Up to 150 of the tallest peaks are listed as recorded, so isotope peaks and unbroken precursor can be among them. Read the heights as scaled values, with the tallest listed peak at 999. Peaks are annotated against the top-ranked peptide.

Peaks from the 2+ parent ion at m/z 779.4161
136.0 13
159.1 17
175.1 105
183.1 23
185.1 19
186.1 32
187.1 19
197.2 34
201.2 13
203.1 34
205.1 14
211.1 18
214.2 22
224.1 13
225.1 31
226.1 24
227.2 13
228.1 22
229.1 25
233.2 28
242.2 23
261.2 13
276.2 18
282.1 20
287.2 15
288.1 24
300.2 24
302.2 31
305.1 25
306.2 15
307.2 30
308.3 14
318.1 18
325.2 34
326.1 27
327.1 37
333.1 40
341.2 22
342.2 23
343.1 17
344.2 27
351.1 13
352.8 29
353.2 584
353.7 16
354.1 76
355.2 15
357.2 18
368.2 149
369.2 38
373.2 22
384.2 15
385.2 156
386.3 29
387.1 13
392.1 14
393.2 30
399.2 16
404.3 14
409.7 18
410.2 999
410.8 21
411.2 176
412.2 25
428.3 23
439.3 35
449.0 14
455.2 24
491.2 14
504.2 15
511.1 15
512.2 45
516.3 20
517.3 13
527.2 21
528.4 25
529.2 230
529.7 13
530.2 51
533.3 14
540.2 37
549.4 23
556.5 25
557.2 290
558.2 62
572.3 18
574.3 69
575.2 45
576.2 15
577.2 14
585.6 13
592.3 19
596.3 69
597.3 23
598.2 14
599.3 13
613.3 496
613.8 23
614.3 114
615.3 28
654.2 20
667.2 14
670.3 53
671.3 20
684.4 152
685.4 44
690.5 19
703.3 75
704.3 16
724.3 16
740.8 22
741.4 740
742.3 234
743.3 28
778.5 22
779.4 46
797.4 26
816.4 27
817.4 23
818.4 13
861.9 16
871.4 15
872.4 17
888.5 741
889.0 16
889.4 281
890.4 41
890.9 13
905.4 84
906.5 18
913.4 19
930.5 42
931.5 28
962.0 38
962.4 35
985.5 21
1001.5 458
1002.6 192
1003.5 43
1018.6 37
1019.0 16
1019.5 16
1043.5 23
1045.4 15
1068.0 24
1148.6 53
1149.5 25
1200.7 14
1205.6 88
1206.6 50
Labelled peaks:
| m/z | ion |
|---|---|
| 175.1 | y1 |
| 197.2 | a2 |
| 225.1 | b2 |
| 288.1 | y2 |
| 325.2 | a3 |
| 353.2 | b3 |
| 368.2 | y3-NH3 |
| 369.2 | y3-NH3 13C |
| 385.2 | y3 |
| 386.3 | y3 13C |
| 393.2 | b4-NH3 |
| 410.2 | b4 |
| 516.3 | y4 |
| 529.2 | a5 |
| 540.2 | b5-NH3 |
| 557.2 | b5 |
| 558.2 | b5 13C |
| 596.3 | y5-NH3 |
| 597.3 | y5-NH3 13C |
| 613.3 | y5 |
| 670.3 | b6 |
| 671.3 | b6 13C |
| 684.4 | y6 |
| 685.4 | y6 13C |
| 741.4 | y7 |
| 742.3 | y7 13C |
| 888.5 | y8 |
| 1001.5 | y9 |
| 1002.6 | y9 13C |
| 1148.6 | y10 |
| 1149.5 | y10 13C |
| 1205.6 | y11 |
| 1206.6 | y11 13C |
Candidate sequences: {"[Gln->pyro-Glu]-QLQGFLFGAPMPIR": "secure"}
Elemental formula: C74H112N18O17S
Mass error: +0.2 ppm
Explained intensity: 66%
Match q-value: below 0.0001
Species: Trichodesmium erythraeum
Stretches of unproven order: Q1-L2

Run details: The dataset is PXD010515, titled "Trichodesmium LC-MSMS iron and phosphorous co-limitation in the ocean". Organism of origin: Trichodesmium erythraeum IMS101. The sample: strain: IMS101. Proteins were digested with trypsin. Acquisition instrument: Orbitrap Fusion. Fragments were measured at unit resolution, so match them within 0.5 m/z.